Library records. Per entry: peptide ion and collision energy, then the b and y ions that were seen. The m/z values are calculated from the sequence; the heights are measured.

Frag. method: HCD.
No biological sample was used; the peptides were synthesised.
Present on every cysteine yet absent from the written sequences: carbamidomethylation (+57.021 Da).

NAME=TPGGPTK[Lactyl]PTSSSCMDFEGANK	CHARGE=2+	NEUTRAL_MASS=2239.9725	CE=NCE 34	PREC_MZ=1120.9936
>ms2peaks
147.113 : 237 = y1
261.156 : 901 = y2
313.151 : 153 = b4
389.214 : 318 = y4
518.257 : 999 = y5

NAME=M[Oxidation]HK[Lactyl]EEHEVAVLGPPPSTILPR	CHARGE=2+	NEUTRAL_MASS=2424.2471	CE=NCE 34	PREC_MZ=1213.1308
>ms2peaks
175.119 : 101 = y1
272.172 : 184 = y2
385.256 : 85 = y3
498.340 : 41 = y4
599.388 : 51 = y5
686.420 : 23 = y6
783.472 : 92 = y7
880.525 : 999 = y8
1545.737 : 156 = b13

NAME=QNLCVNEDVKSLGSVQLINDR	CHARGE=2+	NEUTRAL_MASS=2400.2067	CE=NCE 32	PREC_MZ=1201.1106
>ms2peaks
175.119 : 500 = y1
243.109 : 283 = b2
356.193 : 350 = b3
404.189 : 400 = y3
516.224 : 216 = b4
517.273 : 166 = y4
615.292 : 117 = b5
630.357 : 200 = y5
714.912 : 133 = y13^2
758.416 : 316 = y6
944.516 : 316 = y8
973.404 : 133 = b8
1001.537 : 999 = y9
1023.518 : 183 = y18^2
1072.473 : 133 = b9
1080.060 : 316 = y19^2
1114.621 : 466 = y10
1329.749 : 949 = y12
1428.817 : 516 = y13
1543.844 : 350 = y14
1672.886 : 200 = y15
1786.929 : 316 = y16

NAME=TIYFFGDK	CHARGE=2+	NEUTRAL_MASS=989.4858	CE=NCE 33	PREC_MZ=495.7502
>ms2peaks
147.113 : 120 = y1
215.139 : 223 = b2
262.140 : 140 = y2
319.161 : 419 = y3
378.202 : 16 = b3
388.684 : 5 = y6^2
466.230 : 727 = y4
613.298 : 351 = y5
776.361 : 999 = y6
889.445 : 38 = y7

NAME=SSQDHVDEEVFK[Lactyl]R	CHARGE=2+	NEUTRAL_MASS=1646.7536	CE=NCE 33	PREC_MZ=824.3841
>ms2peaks
175.119 : 247 = y1
375.235 : 59 = y2
418.157 : 49 = b4
522.303 : 112 = y3
555.216 : 367 = b5
615.809 : 289 = y9^2
621.372 : 146 = y4
654.284 : 175 = b6
673.323 : 84 = y10^2
737.352 : 55 = y11^2
750.414 : 191 = y5
769.311 : 84 = b7
780.868 : 62 = y12^2
879.457 : 304 = y6
898.354 : 38 = b8
994.484 : 999 = y7
1027.396 : 90 = b9
1093.552 : 623 = y8
1126.465 : 57 = b10
1230.611 : 215 = y9
1273.533 : 27 = b11
1345.638 : 136 = y10
1473.649 : 24 = b12

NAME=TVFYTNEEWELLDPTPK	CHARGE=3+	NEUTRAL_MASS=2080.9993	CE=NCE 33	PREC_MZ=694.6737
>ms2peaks
147.113 : 551 = y1
201.123 : 818 = b2
244.166 : 999 = y2
348.192 : 221 = b3
442.266 : 810 = y4
557.293 : 490 = y5
670.377 : 432 = y6
783.461 : 444 = y7

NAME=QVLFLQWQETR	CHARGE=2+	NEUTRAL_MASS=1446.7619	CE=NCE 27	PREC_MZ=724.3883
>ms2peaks
175.119 : 110 = y1
228.134 : 939 = b2
276.167 : 320 = y2
341.218 : 589 = b3
405.209 : 270 = y3
424.206 : 50 = y6^2
480.749 : 80 = y7^2
488.287 : 210 = b4
533.268 : 420 = y4
554.283 : 100 = y8^2
601.371 : 90 = b5
610.825 : 90 = y9^2
660.359 : 10 = y10^2
719.347 : 999 = y5
729.429 : 40 = b6
847.406 : 999 = y6
915.509 : 20 = b7
960.490 : 839 = y7
1107.558 : 769 = y8
1220.642 : 899 = y9
1319.711 : 30 = y10